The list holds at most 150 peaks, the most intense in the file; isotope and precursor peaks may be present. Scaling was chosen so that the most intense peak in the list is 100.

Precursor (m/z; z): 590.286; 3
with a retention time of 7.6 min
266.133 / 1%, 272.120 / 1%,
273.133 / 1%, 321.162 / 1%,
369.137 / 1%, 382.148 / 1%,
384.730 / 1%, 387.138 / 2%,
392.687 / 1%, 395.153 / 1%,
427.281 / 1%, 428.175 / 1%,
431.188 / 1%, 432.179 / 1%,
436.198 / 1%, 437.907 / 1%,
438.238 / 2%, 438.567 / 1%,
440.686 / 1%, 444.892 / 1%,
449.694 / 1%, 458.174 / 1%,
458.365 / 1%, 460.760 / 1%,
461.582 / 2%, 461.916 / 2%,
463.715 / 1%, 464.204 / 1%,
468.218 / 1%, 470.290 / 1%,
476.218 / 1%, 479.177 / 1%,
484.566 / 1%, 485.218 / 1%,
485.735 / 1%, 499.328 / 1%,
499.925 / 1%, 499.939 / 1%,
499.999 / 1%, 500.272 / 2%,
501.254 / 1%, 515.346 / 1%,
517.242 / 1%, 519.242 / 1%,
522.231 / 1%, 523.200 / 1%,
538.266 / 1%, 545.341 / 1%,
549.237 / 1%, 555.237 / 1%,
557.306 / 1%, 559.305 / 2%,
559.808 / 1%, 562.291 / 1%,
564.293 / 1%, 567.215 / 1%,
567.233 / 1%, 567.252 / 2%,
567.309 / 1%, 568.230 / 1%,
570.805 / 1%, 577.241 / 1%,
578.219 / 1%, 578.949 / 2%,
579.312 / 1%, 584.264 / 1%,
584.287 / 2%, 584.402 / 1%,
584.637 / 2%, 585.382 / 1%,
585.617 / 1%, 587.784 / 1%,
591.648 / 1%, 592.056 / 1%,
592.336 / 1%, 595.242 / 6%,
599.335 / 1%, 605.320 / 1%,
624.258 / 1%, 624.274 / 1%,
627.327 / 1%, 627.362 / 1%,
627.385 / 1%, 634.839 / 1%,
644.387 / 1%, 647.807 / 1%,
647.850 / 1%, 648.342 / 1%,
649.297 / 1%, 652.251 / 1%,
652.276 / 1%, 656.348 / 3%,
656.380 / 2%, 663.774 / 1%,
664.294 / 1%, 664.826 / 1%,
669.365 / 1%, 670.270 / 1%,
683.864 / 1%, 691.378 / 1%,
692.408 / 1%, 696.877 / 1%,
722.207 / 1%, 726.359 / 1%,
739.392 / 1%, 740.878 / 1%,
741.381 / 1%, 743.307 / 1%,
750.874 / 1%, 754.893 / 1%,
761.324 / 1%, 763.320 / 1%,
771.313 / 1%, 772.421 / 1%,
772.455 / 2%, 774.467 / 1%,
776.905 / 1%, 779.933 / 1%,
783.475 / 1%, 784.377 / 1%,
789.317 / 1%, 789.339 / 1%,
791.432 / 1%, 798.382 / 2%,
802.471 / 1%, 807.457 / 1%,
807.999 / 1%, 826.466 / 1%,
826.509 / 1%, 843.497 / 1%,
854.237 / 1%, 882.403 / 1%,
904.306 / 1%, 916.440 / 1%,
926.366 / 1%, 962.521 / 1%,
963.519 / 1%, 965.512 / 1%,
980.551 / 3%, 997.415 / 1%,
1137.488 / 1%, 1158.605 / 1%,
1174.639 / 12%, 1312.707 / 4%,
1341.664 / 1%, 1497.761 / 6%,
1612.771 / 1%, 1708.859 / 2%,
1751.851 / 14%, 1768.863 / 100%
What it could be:
1. C(+39.99)KDAHGHHAQEALRR (75%)
Fragment assignments: parent 1768.863 | y10 1174.639 | y13 1497.761 | b5 595.242 | y8 980.551 | y11^2 656.348 | b3 387.138 | y12^3 461.582 | parent-18^3 584.287 | y6 772.455 | y12^3 iso1 461.916 | y9^2 559.305 | b9 997.415 | b4 458.174 | y4 515.346 | y10-17^2 579.312 | b7 789.317 | a7 761.324 | y13-17^2 740.878 | y7-17 826.466 | y9^2 iso1 559.808 | y7 843.497 | y13-17^2 iso1 741.381 | b6 652.251 | y13^3 499.925 | y5 644.387 | b7-18 771.313 | b8 926.366 | y3-17 427.281 | y5-17 627.362 | b5-17 578.219

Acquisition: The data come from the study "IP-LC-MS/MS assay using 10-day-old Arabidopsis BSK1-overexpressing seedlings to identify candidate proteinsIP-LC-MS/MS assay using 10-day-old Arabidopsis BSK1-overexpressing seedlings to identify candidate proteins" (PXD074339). The biological material was derived from Arabidopsis thaliana. Conditions of this sample: material: seedlings; time: 10 days; extract: anti-GFP immunoprecipitation. Proteolytic enzyme: trypsin. The measurements used timsTOF Pro as the mass spectrometer and CID for fragmentation.